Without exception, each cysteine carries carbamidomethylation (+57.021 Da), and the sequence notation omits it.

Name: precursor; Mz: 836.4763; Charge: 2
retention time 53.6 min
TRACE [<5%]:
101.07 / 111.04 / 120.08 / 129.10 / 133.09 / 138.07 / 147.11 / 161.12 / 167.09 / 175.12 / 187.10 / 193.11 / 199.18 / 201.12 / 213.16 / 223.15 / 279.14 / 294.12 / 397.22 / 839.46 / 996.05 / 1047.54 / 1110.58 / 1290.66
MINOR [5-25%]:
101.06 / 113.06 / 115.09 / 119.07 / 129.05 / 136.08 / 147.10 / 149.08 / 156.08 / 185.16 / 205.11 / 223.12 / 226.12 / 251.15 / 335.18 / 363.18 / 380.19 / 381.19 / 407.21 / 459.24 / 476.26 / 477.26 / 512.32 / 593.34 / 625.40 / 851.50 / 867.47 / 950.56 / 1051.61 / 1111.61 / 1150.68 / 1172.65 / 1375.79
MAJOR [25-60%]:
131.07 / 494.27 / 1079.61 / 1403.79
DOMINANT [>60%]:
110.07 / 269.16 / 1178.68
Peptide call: LLERLPEVEVPQHL (confident)
PTMs: none; Precursor mass error: +1.5 ppm; Intensity explained: 69%; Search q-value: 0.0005; Species: Homo sapiens; Precursor neutral mass: 1670.938 Da; Residues whose order the peaks leave open: L1-R4, P6-E7, H13-L14
Assignments: {"imm. H": 110.07, "y2": 269.16, "b10": 1178.68, "b9": 1079.61, "y4": 494.27, "b12": 1403.79, "a10": 1150.68, "a12": 1375.79, "int PQH": 363.18, "int PQ": 226.12, "y2-H2O": 251.15, "b7": 851.50, "y5": 593.34, "y3-NH3": 380.19, "y4-H2O": 476.26, "b8": 950.56, "b5": 625.40, "b4": 512.32, "a9": 1051.61, "a2": 199.18, "y9": 1047.54, "imm. Q": 101.07, "y3": 397.22}

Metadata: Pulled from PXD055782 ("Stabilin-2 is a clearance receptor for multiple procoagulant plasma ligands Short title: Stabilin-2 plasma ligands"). The sample material stems from Homo sapiens. Sample conditions: material: cultured cells incubated with human plasma; treatment: human plasma and biotin (TurboID proximity labeling); extract: streptavidin pull-down of biotinylated proteins. The proteins were cleaved with trypsin. The peptide ions were fragmented by HCD; the mass spectrometer was Q Exactive.